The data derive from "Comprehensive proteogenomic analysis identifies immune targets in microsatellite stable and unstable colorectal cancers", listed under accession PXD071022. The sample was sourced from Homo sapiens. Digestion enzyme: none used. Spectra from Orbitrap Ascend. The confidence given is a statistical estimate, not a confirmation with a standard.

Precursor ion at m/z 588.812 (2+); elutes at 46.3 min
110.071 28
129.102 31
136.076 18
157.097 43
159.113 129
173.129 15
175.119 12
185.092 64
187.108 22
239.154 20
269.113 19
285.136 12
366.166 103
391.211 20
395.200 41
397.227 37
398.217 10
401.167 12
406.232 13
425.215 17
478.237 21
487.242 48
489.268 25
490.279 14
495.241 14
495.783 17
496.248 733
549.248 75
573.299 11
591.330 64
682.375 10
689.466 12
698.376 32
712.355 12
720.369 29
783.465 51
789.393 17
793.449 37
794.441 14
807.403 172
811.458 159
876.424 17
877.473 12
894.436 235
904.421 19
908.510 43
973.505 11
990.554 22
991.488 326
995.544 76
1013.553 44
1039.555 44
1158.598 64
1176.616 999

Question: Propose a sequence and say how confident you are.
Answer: HFREKLPSY 99%

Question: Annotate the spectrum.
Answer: 110.071 [imm H]; 136.076 [imm Y]; 269.113 [y2]; 285.136 [b2]; 366.166 [y3]; 397.227 [b6-H2O^2]; 406.232 [b6^2]; 489.268 [b8-H2O^2]; 698.376 [b5]; 783.465 [a6]; 793.449 [b6-H2O]; 811.458 [b6]; 908.510 [b7]; 995.544 [b8]; 1039.555 [y8]; 1176.616 [parent]
Looks chimeric with: SVPSSETVICR, charge 2, m/z 589.30; its peaks: 175.119 [y1]; 187.108 [b2]; 391.211 [y3]; 490.279 [y4]; 591.330 [y5]; 720.369 [y6]; 807.403 [y7]; 894.436 [y8]; 991.488 [y9]